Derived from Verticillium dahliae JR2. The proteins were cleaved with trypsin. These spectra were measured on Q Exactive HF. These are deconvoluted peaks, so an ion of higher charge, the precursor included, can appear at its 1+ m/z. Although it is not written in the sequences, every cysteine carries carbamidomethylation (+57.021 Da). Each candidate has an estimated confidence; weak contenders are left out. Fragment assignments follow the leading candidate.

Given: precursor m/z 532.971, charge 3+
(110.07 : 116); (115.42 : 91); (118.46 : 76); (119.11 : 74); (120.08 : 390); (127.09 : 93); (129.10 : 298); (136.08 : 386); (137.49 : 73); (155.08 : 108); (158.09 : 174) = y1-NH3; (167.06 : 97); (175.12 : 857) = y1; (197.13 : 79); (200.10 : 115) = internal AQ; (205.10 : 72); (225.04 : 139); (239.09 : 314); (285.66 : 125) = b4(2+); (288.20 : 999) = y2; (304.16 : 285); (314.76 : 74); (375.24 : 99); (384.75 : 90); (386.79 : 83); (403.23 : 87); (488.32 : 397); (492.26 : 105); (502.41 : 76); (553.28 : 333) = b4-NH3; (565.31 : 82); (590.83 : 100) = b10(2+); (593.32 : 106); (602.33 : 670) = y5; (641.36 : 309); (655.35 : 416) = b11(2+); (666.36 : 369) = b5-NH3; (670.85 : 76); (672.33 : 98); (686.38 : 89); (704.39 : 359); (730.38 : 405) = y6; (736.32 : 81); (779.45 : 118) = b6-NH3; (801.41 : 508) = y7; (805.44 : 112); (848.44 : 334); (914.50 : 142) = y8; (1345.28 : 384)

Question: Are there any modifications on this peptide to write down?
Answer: No.

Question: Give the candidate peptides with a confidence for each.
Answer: RRQELIAQANEIR
Probability correct: 0.99

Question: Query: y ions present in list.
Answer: y1, y2, y5, y6, y7 and y8.

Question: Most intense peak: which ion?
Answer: m/z 288.20: y2, the last 2 residues (IR), charge 1+.